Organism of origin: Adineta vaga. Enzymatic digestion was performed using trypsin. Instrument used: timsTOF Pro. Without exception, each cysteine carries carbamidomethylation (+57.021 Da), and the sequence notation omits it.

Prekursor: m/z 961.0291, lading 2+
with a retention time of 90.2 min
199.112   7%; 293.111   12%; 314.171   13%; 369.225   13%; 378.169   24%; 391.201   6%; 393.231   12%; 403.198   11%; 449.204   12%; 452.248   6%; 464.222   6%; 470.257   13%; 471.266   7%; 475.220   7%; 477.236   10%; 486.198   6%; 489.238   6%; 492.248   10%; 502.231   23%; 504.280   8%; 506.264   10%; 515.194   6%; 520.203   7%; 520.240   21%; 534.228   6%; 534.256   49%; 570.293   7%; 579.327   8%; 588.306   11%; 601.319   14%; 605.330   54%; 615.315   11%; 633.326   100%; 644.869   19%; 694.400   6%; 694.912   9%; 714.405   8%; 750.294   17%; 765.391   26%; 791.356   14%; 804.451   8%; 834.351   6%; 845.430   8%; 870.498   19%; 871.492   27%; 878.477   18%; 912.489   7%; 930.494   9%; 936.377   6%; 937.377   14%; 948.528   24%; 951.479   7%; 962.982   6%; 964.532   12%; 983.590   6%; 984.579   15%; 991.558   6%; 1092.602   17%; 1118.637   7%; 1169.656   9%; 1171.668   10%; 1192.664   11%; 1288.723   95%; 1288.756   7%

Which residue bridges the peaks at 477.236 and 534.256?
The distance between the peaks is 57.020, which fits the residue mass of glycine (G), 57.021.

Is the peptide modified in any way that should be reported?
Nope.

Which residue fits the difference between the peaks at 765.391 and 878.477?
A gap of 113.086 fits leucine or isoleucine (L/I), residue mass 113.084.

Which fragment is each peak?
393.231 -> y3 +FAR; 579.327 -> y5 +SV; 765.391 -> y7 +GE; 878.477 -> y8 +I; 991.558 -> y9 +L; 1092.602 -> y10 +T; 1288.723 -> y12 +PV; 644.869 -> y12++; 694.400 -> y13++ +V; 804.451 -> y15++ +YG; 314.171 -> b3 +ALE; 477.236 -> b4 +Y; 534.256 -> b5 +G; 633.326 -> b6 +V; 930.494 -> b9 +PVT; 714.405 -> y14-NH3++; 615.315 -> b6-H2O; 912.489 -> b9-H2O; 506.264 -> a5; 605.330 -> a6; 293.111 -> internal EY; 449.204 -> internal EYGV

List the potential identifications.
ALEYGVPVTLIGESVFAR, 0.99

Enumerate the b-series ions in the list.
b3, b4, b5, b6 and b9.

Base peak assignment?
What appears at m/z 633.326 is b6, namely the first 6 residues (ALEYGV), charge 1+.